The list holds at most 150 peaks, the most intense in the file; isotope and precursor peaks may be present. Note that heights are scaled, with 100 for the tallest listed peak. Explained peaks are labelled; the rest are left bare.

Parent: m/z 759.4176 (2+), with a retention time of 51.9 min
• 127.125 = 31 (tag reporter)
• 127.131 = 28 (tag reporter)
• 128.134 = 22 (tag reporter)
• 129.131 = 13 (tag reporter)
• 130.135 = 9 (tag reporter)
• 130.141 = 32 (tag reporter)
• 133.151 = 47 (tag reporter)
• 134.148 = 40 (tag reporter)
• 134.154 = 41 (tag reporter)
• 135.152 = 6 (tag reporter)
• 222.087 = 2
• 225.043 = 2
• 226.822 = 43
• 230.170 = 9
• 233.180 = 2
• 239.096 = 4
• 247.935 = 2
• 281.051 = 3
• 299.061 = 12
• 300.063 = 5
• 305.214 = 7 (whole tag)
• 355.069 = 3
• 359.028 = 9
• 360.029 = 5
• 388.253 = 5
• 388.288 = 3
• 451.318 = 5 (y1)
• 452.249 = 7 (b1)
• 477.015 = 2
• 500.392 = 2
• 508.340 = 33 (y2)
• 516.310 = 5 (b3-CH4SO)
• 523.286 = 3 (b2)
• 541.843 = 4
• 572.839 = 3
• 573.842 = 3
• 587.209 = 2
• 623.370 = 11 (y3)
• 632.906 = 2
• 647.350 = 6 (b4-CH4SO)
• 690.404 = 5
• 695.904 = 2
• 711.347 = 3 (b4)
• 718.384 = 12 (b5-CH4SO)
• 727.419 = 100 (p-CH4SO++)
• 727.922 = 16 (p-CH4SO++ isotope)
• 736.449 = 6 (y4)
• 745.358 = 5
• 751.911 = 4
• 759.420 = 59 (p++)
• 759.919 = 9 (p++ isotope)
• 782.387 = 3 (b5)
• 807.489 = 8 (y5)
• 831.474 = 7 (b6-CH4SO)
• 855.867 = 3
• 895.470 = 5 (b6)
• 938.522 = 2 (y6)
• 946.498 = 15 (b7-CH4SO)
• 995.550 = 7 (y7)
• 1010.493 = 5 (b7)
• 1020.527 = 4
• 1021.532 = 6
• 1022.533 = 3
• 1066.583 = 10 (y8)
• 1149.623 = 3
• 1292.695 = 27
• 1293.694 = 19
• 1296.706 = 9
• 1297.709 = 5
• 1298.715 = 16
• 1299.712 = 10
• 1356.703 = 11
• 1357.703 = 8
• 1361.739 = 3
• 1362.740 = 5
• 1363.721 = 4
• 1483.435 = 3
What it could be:
1. (tmtpro)-M(ox)AGMAIDGK(tmtpro) - high, 99%
PTMs: a TMTpro tag on the N-terminus, oxidation on M1 and a TMTpro tag on K9
Molecular formula: C52[13C]14H114N12[15N]4O19S2
Mass error: -2.1 ppm
Explained intensity: 68%
Cleavages seen: 8 of 8
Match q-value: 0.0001

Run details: Enzyme: trypsin. The measurements were made on Orbitrap Fusion Lumos.